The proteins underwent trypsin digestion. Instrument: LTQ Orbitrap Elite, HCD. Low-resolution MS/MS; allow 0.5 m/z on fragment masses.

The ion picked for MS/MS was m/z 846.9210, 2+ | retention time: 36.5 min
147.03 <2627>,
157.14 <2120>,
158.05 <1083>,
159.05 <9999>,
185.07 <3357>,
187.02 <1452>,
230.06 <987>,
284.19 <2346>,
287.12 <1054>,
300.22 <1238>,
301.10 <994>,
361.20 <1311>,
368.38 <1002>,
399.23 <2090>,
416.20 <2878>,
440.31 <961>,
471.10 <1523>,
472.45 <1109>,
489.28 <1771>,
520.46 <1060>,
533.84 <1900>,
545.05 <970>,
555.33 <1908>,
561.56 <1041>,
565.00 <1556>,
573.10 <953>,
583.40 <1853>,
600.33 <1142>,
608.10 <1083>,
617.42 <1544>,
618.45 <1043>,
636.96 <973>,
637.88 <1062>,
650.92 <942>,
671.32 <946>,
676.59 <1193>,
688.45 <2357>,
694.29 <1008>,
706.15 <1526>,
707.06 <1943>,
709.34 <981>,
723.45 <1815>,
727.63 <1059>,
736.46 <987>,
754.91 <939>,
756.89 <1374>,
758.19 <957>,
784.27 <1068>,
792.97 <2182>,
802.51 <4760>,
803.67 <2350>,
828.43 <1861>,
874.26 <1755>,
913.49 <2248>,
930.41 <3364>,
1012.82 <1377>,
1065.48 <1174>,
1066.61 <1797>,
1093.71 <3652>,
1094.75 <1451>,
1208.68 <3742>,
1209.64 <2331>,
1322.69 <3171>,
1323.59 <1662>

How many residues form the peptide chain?
14 amino acid residues.

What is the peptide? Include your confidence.
ALWNDYQNAQQTIK
Conf.: secure, 99%
Runners-up: none

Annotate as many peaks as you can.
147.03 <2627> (y1),
157.14 <2120> (a2),
158.05 <1083> (none),
159.05 <9999> (imm(W)),
185.07 <3357> (b2),
187.02 <1452> (none),
230.06 <987> (none),
284.19 <2346> (none),
287.12 <1054> (none),
300.22 <1238> (none),
301.10 <994> (none),
361.20 <1311> (y3),
368.38 <1002> (none),
399.23 <2090> (none),
416.20 <2878> (none),
440.31 <961> (none),
471.10 <1523> (none),
472.45 <1109> (none),
489.28 <1771> (y4),
520.46 <1060> (none),
533.84 <1900> (none),
545.05 <970> (none),
555.33 <1908> (none),
561.56 <1041> (none),
565.00 <1556> (none),
573.10 <953> (none),
583.40 <1853> (b5-NH3),
600.33 <1142> (b5),
608.10 <1083> (none),
617.42 <1544> (y5),
618.45 <1043> (none),
636.96 <973> (none),
637.88 <1062> (none),
650.92 <942> (none),
671.32 <946> (none),
676.59 <1193> (none),
688.45 <2357> (y6),
694.29 <1008> (none),
706.15 <1526> (none),
707.06 <1943> (none),
709.34 <981> (none),
723.45 <1815> (none),
727.63 <1059> (none),
736.46 <987> (none),
754.91 <939> (y12++),
756.89 <1374> (none),
758.19 <957> (none),
784.27 <1068> (none),
792.97 <2182> (none),
802.51 <4760> (y7),
803.67 <2350> (y7 isotope),
828.43 <1861> (none),
874.26 <1755> (none),
913.49 <2248> (y8-NH3),
930.41 <3364> (y8),
1012.82 <1377> (none),
1065.48 <1174> (none),
1066.61 <1797> (none),
1093.71 <3652> (y9),
1094.75 <1451> (y9 isotope),
1208.68 <3742> (y10),
1209.64 <2331> (y10 isotope),
1322.69 <3171> (y11),
1323.59 <1662> (y11 isotope)

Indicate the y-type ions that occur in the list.
y1, y3, y4, y5, y6, y7, y8, y9, y10, y11 and y12.

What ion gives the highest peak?
Identity of m/z 159.05: imm(W) - the immonium ion of tryptophan.

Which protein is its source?
Restriction endonuclease MspI (Ccel_2866, B8I860, Ruminiclostridium cellulolyticum), residues 180 to 193.

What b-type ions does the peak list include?
b2 and b5.